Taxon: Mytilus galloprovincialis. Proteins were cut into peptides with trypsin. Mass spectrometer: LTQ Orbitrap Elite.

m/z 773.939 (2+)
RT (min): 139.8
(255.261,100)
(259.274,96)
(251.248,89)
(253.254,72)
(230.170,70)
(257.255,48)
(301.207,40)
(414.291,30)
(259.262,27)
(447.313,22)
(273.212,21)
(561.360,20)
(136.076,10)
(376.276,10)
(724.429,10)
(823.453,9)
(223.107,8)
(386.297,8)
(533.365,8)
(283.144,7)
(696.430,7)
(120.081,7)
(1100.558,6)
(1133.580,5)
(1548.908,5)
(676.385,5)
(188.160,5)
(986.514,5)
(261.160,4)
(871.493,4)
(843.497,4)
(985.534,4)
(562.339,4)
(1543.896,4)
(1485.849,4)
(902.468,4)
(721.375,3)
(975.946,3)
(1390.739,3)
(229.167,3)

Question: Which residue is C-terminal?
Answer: The residue is lysine (K).

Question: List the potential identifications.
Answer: (+229.16)-ALFYFNDAK(+229.16)
Assignment confidence: firm, 99%

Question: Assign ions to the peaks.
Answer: 376.276 = y1+ | 447.313 = y2+ | 562.339 = y3+ | 676.385 = y4+ | 823.453 = y5+ | 986.514 = y6+ | 1133.580 = y7+ | 301.207 = b1+ | 414.291 = b2+ | 561.360 = b3+ | 724.429 = b4+ | 871.493 = b5+ | 985.534 = b6+ | 1100.558 = b7+ | 273.212 = a1+ | 386.297 = a2+ | 533.365 = a3+ | 696.430 = a4+ | 843.497 = a5+ | 120.081 = immonium F | 136.076 = immonium Y | 230.170 = intact tag

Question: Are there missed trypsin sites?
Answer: It has none.